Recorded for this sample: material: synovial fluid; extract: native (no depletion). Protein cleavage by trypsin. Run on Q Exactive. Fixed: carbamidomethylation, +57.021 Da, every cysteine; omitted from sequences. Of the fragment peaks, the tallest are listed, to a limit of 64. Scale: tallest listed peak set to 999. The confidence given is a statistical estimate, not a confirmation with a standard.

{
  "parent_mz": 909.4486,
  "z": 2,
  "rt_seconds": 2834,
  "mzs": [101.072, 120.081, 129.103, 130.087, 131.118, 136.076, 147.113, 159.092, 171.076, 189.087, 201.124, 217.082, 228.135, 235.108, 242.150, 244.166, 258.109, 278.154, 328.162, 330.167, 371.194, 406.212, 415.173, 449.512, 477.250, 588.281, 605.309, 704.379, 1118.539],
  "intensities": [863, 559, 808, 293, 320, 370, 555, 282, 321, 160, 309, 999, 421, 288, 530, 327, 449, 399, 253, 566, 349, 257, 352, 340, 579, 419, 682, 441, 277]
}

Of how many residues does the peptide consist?
15 residues.

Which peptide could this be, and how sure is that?
TDLQEINNWVQAQMK
Confidence in the match: 0.99
Alternatives: none

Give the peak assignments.
imm. Q 101.072, y1-H2O 129.103, y1-NH3 130.087, y1 147.113, imm. W 159.092, a2 189.087, b2 217.082, int. IN 228.135, int. LQ 242.150, int. QE 258.109, y2 278.154, int. QAQ 328.162, b3 330.167, int. LQE 371.194, y3 406.212, int. NNW 415.173, y4 477.250, y5-NH3 588.281, y5 605.309, y6 704.379, y9 1118.539

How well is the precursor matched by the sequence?
Against the calculated m/z of 909.4462, the error is +2.7 ppm.

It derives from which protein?
Serpin family F member 1 (SERPINF1, A0A9L0TIY3), residues 184 to 198; number of other genes with the same peptide: 1.